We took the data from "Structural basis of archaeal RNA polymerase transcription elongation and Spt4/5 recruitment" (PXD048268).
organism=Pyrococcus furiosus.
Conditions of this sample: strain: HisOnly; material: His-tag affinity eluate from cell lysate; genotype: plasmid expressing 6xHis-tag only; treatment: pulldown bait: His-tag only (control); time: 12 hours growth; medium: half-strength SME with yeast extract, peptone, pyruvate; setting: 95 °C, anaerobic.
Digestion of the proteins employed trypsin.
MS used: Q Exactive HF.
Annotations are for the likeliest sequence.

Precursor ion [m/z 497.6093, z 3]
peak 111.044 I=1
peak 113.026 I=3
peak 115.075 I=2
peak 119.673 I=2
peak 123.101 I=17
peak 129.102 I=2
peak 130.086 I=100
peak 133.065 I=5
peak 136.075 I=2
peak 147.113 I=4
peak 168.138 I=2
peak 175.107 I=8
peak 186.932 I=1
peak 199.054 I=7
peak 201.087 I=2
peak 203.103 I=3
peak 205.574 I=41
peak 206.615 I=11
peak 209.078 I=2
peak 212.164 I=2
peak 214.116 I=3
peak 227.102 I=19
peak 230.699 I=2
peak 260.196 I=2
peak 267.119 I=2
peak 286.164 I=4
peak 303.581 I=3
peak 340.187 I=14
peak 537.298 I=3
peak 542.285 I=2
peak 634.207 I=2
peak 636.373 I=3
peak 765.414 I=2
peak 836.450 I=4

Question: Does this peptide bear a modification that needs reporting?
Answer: None to report.

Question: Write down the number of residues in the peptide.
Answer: The peptide is 13 residues long.

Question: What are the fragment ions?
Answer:
mz,ion
147.113,y1 +K
260.196,y2 +L
537.298,y4 +NY
636.373,y5 +V
765.414,y6 +E
836.450,y7 +A
203.103,b2 +TT
542.285,b5 +PEL
129.102,y1-H2O
130.086,y1-NH3
175.107,a2
201.087,int. AE
227.102,int. PE
340.187,int. PEL
136.075,immonium Y

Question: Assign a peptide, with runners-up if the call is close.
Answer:
1) TTPELIAEVNYLK (near certain)

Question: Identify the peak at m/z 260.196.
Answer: Peak m/z 260.196 -> y2: the last 2 residues (LK), charge 1+.

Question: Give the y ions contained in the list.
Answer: y1, y2, y4, y5, y6 and y7.